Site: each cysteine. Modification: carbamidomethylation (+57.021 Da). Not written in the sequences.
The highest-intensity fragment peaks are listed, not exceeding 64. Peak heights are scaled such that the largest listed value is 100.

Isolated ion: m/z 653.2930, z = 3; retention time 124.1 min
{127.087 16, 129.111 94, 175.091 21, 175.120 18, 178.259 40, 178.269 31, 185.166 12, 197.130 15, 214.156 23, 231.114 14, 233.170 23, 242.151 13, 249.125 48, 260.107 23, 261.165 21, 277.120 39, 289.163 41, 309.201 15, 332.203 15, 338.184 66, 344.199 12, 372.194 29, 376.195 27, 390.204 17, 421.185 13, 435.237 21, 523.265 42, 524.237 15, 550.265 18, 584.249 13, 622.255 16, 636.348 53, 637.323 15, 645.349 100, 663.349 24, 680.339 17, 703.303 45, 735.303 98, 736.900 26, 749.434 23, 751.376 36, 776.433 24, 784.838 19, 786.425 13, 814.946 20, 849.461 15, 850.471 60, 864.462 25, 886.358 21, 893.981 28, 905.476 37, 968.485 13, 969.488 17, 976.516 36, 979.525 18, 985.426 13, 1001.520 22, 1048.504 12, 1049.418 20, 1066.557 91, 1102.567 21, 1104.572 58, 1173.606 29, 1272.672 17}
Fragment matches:
175.120: y1
289.163: y2
886.358: y7
1049.418: y8
622.255: y10^2
735.303: y12^2
784.838: y13^2
277.120: b2
390.204: b3
985.426: y8-CH4SO
703.303: y12-CH4SO^2
372.194: b3-H2O
249.125: a2
Matches:
* EFIVPEGHYFM[Oxidation]MGDNR (confidence 0.55)
* EFIVPEGHYFMM[Oxidation]GDNR (confidence 0.45)
The doubt is over which residue is modified.
Protein match: Signal peptidase I (lepB, Q2KAE4) | Position in protein: 177-192 | Species: Rhizobium etli | Observed mass: 1956.857 Da
Another precursor seems to contribute: AMGAAELLDYPR (2+, m/z 653.83): b3 260.107, y3 435.237, y4 550.265, y5 663.349, y6 776.433, y7 905.476, y8 976.516, y10 1104.572

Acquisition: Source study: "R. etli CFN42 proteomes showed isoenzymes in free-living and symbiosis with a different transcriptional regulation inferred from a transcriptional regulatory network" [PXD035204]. Derived from Rhizobium etli CFN 42. Experimental condition: strain: CFN42; material: bacteroids from root nodules; setting: symbiosis with Phaseolus vulgaris; time: 18 days post-inoculation. The digestion used trypsin. MS2 spectra: HCD, acquired on LTQ.